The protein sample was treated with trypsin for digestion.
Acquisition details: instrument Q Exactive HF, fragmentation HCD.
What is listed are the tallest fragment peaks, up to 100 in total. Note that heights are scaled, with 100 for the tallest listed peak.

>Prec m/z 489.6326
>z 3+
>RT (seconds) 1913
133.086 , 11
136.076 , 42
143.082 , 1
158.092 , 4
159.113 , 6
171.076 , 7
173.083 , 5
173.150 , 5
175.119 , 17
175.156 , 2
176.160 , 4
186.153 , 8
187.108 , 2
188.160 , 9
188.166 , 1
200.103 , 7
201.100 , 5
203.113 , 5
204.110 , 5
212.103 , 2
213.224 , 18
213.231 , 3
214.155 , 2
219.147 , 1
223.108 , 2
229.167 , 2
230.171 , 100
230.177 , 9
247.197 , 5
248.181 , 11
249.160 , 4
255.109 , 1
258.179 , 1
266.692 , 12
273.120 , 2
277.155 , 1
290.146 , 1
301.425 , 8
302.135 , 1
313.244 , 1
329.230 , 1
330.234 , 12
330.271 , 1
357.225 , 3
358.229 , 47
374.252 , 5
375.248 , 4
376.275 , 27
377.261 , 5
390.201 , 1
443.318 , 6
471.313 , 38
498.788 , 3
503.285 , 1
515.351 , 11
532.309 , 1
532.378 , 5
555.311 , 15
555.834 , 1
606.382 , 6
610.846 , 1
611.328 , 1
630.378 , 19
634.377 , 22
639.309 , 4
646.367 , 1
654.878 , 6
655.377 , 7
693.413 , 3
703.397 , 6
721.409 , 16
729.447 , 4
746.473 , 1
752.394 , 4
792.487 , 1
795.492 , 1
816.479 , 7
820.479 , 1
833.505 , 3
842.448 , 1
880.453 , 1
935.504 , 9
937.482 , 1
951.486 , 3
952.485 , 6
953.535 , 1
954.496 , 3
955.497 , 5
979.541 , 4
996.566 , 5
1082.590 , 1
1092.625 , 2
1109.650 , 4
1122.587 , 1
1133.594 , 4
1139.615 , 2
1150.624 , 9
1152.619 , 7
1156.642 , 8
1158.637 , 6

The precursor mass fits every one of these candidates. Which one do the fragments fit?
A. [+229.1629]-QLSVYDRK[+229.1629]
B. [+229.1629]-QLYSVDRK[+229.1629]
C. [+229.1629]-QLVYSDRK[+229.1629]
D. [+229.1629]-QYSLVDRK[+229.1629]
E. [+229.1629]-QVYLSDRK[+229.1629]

The answer is B.

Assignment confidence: 0.99
Marked peaks: y1 at 376.275 | y2 at 532.378 | y2²⁺ at 266.692 | y4 at 746.473 | y5 at 833.505 | y6 at 996.566 | y6²⁺ at 498.788 | y7 at 1109.650 | b1 at 358.229 | b2 at 471.313 | b3 at 634.377 | b4 at 721.409 | b5 at 820.479 | b6 at 935.504 | y2-NH3 at 515.351 | y2-NH3²⁺ at 258.179 | y3-NH3 at 630.378 | y4-NH3 at 729.447 | y5-NH3 at 816.479 | y6-NH3 at 979.541 | y7-NH3 at 1092.625 | b4-H2O at 703.397 | a1 at 330.234 | a2 at 443.318 | a3 at 606.382 | a4 at 693.413 | a5 at 792.487 | internal SV-CO at 159.113 | internal SV at 187.108 | internal LY-CO at 249.160 | internal LY at 277.155 | internal SVD at 302.135 | imm Y at 136.076 | intact tag at 230.171